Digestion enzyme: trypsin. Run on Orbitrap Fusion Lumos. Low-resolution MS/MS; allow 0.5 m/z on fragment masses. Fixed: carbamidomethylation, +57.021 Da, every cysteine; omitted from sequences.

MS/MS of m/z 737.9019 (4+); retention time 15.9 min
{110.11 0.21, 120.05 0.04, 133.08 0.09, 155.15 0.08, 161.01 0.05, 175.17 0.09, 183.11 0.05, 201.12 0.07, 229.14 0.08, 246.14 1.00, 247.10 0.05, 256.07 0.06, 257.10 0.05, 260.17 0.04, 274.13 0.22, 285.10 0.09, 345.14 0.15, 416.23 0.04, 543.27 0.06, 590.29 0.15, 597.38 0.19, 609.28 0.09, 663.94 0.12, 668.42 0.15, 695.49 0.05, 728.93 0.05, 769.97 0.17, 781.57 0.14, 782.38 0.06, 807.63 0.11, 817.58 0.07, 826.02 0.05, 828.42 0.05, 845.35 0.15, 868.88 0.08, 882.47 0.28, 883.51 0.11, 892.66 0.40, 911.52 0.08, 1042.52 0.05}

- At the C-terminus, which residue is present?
  R, arginine.

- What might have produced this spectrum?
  {"CIAALISSRPDLLPDFHCTLAPVLIR": "99%"}

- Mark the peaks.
  246.14 (a2), 892.66 (y24(3+)), 882.47 (y8), 274.13 (b2), 110.11 (Imm-H), 597.38 (y5), 769.97 (y13(2+) or y20(3+)), 668.42 (y6), 345.14 (b3), 845.35 (y22(3+)), 590.29 (y10(2+)), 781.57 (y7), 663.94 (y11(2+)), 807.63 (y21(3+)), 883.51 (y8 iso1), 175.17 (y1), 133.08 (a1), 868.88 (y23(3+)), 817.58 (y14-H2O(2+)), 201.12 (y3(2+)), 256.07 (b2-H2O), 782.38 (y7 iso1), 1042.52 (y9), 120.05 (Imm-F), 416.23 (b4)

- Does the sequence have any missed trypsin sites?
  None.

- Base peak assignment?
  Ion: a2. m/z: 246.14. Corresponds to the first 2 residues (CI), charge 1+, minus CO.

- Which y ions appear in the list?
  y1, y3, y5, y6, y7, y8, y9, y10, y11, y21, y22, y23 and y24.

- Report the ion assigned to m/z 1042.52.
  The signal at m/z 1042.52 is annotated y9: the last 9 residues (CTLAPVLIR), charge 1+.